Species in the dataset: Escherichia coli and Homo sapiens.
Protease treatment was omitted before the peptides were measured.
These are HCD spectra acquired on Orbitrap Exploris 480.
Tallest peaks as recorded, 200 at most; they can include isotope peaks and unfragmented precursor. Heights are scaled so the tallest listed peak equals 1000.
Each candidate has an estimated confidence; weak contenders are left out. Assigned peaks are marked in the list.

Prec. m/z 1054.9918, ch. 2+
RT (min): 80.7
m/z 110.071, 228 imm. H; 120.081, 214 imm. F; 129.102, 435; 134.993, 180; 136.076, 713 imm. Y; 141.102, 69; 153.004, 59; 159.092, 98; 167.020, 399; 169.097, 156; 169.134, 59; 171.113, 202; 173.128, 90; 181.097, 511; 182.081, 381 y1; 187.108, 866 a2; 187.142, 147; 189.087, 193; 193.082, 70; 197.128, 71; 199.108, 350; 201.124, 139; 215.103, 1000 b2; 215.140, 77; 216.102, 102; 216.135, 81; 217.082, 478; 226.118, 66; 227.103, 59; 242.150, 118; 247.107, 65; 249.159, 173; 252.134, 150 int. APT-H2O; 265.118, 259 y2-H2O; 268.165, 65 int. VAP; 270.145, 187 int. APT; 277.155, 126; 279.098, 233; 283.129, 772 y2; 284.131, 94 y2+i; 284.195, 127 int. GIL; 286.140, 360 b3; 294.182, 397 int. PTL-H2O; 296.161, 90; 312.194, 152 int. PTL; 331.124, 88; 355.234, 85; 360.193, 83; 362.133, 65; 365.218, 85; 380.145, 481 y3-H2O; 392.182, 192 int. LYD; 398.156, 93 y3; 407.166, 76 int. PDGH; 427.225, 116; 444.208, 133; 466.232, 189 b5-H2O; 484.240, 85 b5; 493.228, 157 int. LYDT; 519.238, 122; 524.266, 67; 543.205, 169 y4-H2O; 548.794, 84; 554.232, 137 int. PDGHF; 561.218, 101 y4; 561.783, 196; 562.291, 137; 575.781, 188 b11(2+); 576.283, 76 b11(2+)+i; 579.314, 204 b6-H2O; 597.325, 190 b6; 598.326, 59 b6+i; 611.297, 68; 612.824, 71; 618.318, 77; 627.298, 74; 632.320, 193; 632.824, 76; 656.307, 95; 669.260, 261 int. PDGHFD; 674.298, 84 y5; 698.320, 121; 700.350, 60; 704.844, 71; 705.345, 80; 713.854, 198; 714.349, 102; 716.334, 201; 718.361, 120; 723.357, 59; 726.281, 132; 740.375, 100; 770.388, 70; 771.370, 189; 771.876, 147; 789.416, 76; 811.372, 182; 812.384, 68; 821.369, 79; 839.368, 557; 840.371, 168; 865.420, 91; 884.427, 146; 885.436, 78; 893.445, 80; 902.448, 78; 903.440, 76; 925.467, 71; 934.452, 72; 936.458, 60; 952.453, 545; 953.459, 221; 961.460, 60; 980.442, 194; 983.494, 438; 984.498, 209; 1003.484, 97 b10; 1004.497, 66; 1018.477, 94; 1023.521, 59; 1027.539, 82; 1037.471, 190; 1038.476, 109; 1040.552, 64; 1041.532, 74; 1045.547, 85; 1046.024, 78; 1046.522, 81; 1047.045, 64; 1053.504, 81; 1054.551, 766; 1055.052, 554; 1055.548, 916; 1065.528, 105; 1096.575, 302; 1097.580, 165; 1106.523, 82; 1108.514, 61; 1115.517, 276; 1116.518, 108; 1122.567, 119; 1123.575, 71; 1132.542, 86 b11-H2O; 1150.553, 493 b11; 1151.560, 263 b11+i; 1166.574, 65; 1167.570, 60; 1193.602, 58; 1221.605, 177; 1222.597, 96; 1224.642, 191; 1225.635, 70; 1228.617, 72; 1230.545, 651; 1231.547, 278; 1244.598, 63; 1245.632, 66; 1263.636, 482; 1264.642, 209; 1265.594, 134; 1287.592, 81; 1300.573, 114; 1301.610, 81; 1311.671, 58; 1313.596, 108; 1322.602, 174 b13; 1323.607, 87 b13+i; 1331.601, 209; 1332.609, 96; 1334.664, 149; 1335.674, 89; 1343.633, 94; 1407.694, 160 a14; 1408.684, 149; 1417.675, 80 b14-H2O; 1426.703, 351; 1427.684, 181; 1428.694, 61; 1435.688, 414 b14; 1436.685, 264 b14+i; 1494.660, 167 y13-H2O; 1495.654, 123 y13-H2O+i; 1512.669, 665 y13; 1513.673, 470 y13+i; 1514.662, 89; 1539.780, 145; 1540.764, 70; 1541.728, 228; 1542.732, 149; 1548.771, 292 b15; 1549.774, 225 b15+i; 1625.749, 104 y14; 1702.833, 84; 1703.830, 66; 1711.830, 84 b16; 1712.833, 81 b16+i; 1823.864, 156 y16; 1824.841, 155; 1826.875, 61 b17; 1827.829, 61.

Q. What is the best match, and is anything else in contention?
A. DVAPTLPDGHFDGILYDTY
Conf.: confident
Runners-up: none

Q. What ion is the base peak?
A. m/z 215.103 is b2: the first 2 residues (DV), charge 1+.